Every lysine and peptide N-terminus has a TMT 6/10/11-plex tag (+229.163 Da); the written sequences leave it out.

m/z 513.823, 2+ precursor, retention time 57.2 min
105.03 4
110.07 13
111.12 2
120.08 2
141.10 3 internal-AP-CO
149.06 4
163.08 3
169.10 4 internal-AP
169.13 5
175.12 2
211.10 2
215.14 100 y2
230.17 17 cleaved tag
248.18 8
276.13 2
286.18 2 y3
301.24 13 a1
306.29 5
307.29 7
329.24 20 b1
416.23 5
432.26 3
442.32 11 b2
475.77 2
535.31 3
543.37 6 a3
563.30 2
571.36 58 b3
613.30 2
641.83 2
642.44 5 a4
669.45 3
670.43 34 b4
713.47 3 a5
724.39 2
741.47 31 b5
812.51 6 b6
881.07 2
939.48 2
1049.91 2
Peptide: VLEVAAPV
Posterior probability: 99%
Next best: nothing close
Calculated mass: 1025.6324 Da | Intensity explained: 78% | Bond coverage: 6 of 7 | Source protein: Copper chaperone PCu(A)C (D1114_16400, A0AAX1UHT2) | Measured neutral mass: 1025.631 Da

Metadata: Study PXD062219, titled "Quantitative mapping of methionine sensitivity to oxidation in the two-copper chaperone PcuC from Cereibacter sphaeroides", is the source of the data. Species: Cereibacter sphaeroides. The protease here was trypsin. Run on Q Exactive.